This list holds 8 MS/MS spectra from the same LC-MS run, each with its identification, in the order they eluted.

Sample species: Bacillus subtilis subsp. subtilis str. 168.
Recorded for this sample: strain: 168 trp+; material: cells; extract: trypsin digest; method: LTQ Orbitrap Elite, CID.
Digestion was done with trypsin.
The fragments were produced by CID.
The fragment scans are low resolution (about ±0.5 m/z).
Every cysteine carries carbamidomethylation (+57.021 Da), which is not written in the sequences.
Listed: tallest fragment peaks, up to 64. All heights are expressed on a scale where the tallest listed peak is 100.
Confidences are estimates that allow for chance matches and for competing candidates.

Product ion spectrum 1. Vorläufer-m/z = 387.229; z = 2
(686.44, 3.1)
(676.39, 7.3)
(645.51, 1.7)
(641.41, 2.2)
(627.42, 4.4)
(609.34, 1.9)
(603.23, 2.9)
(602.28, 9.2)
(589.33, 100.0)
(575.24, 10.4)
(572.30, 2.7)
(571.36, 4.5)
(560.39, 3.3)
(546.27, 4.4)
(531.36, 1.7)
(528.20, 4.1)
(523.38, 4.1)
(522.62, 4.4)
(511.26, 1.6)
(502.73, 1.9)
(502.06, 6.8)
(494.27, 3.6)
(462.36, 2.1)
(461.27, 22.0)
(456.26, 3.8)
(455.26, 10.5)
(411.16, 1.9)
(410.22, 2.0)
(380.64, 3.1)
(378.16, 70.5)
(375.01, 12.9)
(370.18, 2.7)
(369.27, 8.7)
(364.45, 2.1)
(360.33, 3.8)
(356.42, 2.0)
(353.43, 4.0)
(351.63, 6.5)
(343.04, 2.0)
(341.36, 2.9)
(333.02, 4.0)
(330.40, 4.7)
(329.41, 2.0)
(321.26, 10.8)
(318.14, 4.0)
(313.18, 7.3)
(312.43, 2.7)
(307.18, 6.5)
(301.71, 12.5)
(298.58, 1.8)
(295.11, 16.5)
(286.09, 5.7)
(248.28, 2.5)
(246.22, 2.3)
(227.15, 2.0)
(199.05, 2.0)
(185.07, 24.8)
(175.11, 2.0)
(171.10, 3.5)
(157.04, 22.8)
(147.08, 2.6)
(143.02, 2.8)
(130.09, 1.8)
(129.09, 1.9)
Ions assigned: {"y1": 147.08, "y2": 246.22, "y3": 360.33, "y4": 461.27, "y5": 589.33, "b2": 185.07, "b3": 313.18, "b5": 528.20, "b6": 627.42, "y5-H2O": 571.36, "a2": 157.04, "b3-H2O or y5^2": 295.11, "precursor-H2O^2": 378.16, "y4 13C": 462.36}
Proposed sequence: ALQTNVK
Conf.: firm
Other contenders: none found
Intensity explained: 58%; Bonds covered: 5 of 6

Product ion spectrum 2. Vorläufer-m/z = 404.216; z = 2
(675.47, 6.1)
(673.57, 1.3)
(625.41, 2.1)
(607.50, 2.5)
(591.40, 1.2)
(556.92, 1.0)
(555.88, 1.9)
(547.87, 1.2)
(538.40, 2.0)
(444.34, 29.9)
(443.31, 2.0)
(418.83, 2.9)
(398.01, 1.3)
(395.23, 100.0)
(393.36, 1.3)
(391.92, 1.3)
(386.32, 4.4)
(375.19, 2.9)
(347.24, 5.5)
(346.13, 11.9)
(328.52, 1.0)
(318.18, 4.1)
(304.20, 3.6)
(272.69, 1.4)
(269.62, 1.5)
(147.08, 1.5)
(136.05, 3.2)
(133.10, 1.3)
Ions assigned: {"y4": 444.34, "y5": 607.50, "y5^2": 304.20, "b3-H2O": 346.13, "precursor-H2O^2": 395.23, "Y immonium": 136.05}
Proposed sequence: EAYPSIK
Conf.: firm
Other contenders: none found
Intensity explained: 75%; Bonds covered: 2 of 6

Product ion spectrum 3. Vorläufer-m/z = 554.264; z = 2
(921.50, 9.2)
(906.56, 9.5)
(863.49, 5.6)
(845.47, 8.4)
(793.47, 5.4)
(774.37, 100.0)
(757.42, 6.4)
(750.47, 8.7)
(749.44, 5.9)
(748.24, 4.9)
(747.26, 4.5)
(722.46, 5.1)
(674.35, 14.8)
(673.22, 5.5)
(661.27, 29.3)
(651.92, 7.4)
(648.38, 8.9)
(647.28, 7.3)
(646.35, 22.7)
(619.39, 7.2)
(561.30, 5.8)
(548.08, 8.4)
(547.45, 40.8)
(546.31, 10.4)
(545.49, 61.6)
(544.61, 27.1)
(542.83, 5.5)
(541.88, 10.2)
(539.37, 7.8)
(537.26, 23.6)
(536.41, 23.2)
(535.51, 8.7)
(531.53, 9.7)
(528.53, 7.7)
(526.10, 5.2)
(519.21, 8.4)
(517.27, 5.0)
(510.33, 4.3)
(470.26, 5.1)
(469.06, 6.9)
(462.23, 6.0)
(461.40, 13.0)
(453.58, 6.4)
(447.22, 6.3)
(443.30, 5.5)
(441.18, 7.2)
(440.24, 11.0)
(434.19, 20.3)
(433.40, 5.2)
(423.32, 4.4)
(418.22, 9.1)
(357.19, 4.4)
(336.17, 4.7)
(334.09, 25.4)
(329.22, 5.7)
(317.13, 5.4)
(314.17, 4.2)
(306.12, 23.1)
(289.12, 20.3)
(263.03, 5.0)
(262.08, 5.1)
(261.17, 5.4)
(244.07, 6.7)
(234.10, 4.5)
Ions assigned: {"y2": 289.12, "y3": 418.22, "y4": 546.31, "y5": 661.27, "y6": 774.37, "y7": 921.50, "y7^2": 461.40, "b2": 334.09, "b3": 447.22, "y6-NH3": 757.42, "b5-NH3": 673.22, "a2": 306.12, "precursor-H2O^2": 545.49}
Proposed sequence: WFLDQENR
Conf.: firm
Other contenders: none found
Intensity explained: 41%; Bonds covered: 6 of 7

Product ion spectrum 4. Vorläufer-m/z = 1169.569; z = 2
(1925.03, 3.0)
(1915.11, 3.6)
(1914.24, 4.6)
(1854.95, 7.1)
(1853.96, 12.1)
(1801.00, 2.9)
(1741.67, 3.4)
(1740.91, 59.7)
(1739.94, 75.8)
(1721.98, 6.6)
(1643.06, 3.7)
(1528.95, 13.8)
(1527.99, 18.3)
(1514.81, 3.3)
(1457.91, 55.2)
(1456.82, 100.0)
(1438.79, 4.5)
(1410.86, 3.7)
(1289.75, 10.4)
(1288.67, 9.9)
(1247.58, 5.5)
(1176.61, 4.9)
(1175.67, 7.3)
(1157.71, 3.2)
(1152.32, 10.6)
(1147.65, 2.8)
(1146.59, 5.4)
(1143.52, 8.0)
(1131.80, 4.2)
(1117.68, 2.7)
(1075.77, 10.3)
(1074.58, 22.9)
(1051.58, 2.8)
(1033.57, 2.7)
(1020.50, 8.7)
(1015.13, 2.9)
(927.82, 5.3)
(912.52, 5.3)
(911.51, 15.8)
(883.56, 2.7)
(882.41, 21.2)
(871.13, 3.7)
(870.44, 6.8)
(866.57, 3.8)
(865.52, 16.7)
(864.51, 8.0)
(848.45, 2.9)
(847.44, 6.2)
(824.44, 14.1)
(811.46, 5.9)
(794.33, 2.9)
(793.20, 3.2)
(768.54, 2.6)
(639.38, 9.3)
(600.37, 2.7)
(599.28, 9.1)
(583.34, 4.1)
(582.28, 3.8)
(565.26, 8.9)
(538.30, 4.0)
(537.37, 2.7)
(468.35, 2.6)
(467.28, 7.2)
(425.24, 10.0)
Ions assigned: {"y3": 425.24, "y4": 538.30, "y5": 639.38, "y7": 824.44, "y8": 911.51, "y9": 1074.58, "y10": 1175.67, "y11": 1288.67, "y13": 1456.82, "y14": 1527.99, "y16": 1739.94, "y16^2": 870.44, "y17": 1853.96, "y18": 1925.03, "b6": 599.28, "b8": 811.46, "b9": 882.41, "b15": 1514.81, "b18": 1801.00, "y10-H2O": 1157.71, "y13-H2O": 1438.79, "y16-H2O": 1721.98, "b5-H2O": 467.28, "b6-NH3": 582.28, "b9-H2O": 864.51, "b9-NH3": 865.52, "b11-NH3": 1033.57, "b12-NH3": 1146.59, "b13-NH3": 1247.58, "b6 13C": 600.37, "b9-NH3 13C": 866.57, "b9 13C": 883.56, "y8 13C": 912.52, "y9 13C": 1075.77, "b12-NH3 13C": 1147.65, "y10 13C": 1176.61, "y13 13C": 1457.91, "y14 13C": 1528.95, "y16 13C": 1740.91, "y17 13C": 1854.95}
Proposed sequence: EAVNANPDAPALTYSGQTLSYR
Conf.: firm
Other contenders: none found
Intensity explained: 84%; Bonds covered: 13 of 21

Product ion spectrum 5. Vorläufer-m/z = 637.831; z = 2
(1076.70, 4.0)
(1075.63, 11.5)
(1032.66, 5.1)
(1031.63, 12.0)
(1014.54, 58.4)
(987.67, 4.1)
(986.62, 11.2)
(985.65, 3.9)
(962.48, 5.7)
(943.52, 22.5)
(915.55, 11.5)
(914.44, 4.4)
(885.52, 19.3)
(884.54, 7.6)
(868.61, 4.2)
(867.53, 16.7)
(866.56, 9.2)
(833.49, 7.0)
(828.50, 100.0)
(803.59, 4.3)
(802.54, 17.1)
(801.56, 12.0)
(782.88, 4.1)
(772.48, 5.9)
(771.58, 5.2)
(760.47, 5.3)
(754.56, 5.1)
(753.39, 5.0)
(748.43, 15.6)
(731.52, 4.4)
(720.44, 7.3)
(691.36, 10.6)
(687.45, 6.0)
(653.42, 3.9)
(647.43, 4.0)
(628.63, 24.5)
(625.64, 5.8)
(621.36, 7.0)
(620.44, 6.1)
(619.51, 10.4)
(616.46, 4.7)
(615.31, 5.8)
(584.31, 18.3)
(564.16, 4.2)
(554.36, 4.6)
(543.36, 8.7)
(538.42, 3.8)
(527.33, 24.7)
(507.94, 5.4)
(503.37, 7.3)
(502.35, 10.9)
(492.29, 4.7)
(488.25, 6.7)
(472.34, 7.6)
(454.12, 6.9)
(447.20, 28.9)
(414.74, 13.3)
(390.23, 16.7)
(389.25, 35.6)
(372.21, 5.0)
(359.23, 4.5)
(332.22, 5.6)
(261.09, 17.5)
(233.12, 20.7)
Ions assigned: {"y5": 527.33, "y6": 584.31, "y8": 828.50, "y8^2": 414.74, "y9": 943.52, "y9^2": 472.34, "y10": 1014.54, "y10^2": 507.94, "b2": 261.09, "b3": 332.22, "b4": 447.20, "b6": 691.36, "b7": 748.43, "a2": 233.12, "a7": 720.44}
Proposed sequence: FIADPFGPPGTR
Conf.: firm
Other contenders: none found
Intensity explained: 47%; Bonds covered: 5 of 11

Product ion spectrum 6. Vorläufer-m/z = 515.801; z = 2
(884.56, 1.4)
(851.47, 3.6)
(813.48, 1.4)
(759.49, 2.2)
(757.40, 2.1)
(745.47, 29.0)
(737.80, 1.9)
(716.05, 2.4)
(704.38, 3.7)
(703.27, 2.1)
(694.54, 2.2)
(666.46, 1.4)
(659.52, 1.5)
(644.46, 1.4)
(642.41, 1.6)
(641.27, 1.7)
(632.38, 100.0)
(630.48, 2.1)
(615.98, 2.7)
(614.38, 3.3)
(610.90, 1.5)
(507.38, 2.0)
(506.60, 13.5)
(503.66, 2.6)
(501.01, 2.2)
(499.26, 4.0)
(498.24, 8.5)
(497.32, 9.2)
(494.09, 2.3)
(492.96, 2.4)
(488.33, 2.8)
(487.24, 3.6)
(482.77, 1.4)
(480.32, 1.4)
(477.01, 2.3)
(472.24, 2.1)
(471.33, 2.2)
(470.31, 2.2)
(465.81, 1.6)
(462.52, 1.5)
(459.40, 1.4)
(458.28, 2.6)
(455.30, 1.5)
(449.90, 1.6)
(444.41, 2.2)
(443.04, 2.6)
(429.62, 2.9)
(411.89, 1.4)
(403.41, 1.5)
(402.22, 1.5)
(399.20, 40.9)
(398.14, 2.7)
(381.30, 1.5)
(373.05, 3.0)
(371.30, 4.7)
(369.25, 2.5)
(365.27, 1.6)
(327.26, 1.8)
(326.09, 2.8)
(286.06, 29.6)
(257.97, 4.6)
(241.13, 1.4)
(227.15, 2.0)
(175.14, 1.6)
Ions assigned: {"y6": 632.38, "y7": 745.47, "y9^2": 458.28, "b3": 286.06, "b4": 399.20, "y6-H2O": 614.38, "a4": 371.30, "precursor-H2O^2": 506.60}
Proposed sequence: DGLLPGLFAK
Conf.: firm
Other contenders: none found
Intensity explained: 63%; Bonds covered: 3 of 9

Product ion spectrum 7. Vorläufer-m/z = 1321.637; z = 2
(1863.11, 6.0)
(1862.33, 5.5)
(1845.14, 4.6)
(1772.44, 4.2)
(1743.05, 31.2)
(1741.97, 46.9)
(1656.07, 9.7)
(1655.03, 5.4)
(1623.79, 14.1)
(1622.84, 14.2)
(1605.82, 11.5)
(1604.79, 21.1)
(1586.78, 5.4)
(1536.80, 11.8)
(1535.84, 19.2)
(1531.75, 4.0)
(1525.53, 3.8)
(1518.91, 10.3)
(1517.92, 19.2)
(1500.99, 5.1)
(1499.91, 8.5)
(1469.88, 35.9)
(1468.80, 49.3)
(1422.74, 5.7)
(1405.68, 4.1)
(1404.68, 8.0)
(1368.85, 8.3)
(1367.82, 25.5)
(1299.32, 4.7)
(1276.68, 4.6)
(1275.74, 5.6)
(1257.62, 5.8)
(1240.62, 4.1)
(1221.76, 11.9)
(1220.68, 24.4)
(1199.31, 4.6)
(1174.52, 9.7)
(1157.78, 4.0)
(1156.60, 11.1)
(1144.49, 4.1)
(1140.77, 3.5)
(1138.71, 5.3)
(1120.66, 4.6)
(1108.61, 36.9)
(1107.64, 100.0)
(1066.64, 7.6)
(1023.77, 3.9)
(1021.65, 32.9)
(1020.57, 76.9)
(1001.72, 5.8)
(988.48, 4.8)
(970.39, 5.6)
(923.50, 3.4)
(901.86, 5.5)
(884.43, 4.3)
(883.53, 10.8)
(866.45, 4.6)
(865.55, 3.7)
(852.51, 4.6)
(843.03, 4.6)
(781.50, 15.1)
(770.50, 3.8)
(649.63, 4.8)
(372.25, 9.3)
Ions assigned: {"y4": 372.25, "y7": 781.50, "y8": 852.51, "y9": 923.50, "y10": 1020.57, "y11": 1107.64, "y12": 1220.68, "y13": 1367.82, "y14": 1468.80, "y15": 1655.03, "y16": 1741.97, "b9": 988.48, "b10": 1174.52, "b11": 1275.74, "b12": 1422.74, "b13": 1535.84, "b14": 1622.84, "b7-H2O": 770.50, "b8-H2O": 883.53, "b9-H2O": 970.39, "b10-H2O": 1156.60, "b11-H2O": 1257.62, "b12-H2O": 1404.68, "b13-H2O": 1517.92, "b14-H2O": 1604.79, "y10 13C": 1021.65, "y11 13C": 1108.61, "b10-H2O 13C": 1157.78, "y12 13C": 1221.76, "b11 13C": 1276.68, "y13 13C": 1368.85, "y14 13C": 1469.88, "b13-H2O 13C": 1518.91, "b13 13C": 1536.80, "b14 13C": 1623.79, "y16 13C": 1743.05}
Proposed sequence: DLQQTDSISWTFLSPAAFFDPAGK
Conf.: good
Other contenders: none found
Intensity explained: 83%; Bonds covered: 11 of 23

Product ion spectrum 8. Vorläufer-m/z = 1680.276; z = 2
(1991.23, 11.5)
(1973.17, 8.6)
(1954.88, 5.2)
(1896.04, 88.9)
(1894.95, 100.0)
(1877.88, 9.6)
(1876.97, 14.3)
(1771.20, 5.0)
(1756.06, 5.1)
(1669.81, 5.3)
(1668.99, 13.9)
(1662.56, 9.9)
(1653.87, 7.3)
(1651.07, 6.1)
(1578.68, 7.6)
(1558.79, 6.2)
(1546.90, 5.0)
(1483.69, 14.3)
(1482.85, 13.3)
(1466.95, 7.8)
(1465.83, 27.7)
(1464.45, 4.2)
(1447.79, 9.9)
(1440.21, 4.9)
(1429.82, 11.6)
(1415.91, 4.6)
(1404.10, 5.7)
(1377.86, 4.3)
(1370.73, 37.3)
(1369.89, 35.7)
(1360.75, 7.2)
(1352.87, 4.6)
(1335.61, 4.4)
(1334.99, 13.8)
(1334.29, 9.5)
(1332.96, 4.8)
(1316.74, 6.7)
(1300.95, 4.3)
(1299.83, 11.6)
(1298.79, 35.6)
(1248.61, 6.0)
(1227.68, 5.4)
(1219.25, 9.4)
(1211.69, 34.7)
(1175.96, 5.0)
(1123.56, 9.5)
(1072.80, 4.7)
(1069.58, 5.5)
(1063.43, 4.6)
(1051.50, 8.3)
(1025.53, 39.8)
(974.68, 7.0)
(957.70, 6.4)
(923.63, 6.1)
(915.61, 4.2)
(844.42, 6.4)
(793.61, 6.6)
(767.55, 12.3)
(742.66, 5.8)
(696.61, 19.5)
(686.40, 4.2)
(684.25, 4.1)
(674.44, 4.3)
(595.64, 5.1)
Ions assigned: {"y5": 595.64, "y6": 696.61, "y7": 767.55, "y9": 1025.53, "y10": 1211.69, "y11": 1298.79, "y12": 1369.89, "y13": 1482.85, "y14": 1668.99, "y16": 1894.95, "b7": 742.66, "b10": 957.70, "b11": 1072.80, "b13": 1334.99, "b14": 1465.83, "b18": 1991.23, "y12-NH3": 1352.87, "y14-H2O": 1651.07, "y16-H2O": 1876.97, "b13-H2O": 1316.74, "b14-H2O": 1447.79, "b18-H2O": 1973.17, "y11 13C": 1299.83, "y12 13C": 1370.73, "b14 13C": 1466.95, "y13 13C": 1483.69, "y14 13C": 1669.81, "y16 13C": 1896.04}
Proposed sequence: ADIDLLTSGADFDMPEWLASWEEATTGVYR
Conf.: firm
Other contenders: none found
Intensity explained: 73%; Bonds covered: 14 of 29